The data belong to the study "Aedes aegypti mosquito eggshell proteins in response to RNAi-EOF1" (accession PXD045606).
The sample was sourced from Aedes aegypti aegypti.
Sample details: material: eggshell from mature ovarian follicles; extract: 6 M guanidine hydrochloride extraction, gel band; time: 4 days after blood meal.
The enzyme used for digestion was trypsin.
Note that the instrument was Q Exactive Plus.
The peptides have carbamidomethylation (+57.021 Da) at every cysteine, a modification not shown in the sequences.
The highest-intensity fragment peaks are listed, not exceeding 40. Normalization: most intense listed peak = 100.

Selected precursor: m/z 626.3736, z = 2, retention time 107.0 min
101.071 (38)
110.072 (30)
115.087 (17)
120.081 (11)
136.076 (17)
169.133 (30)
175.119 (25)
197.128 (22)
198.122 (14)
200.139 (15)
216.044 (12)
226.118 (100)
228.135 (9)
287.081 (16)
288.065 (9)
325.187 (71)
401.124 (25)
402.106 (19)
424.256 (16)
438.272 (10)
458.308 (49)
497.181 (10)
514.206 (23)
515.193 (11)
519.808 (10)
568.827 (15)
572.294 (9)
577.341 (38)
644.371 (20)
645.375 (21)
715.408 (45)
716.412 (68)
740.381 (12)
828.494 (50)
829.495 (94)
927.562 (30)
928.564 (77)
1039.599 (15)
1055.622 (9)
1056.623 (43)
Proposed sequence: VPQVIAADGLIR [0.99]
PTMs: none; Chemical formula: C56H98N16O16; Monoisotopic mass: 1250.7347 Da; Explained intensity: 36%; Bond coverage: 7 of 11; Order not fixed by the main ion series: V1-P2, A7-D8, G9-I11
Marked peaks:
m/z 101.071: immonium Q
m/z 169.133: a2
m/z 175.119: y1
m/z 197.128: b2
m/z 325.187: b3
m/z 424.256: b4
m/z 438.272: internal PQVI
m/z 458.308: y4
m/z 644.371: y6
m/z 715.408: y7
m/z 828.494: y8
m/z 927.562: y9
m/z 1055.622: y10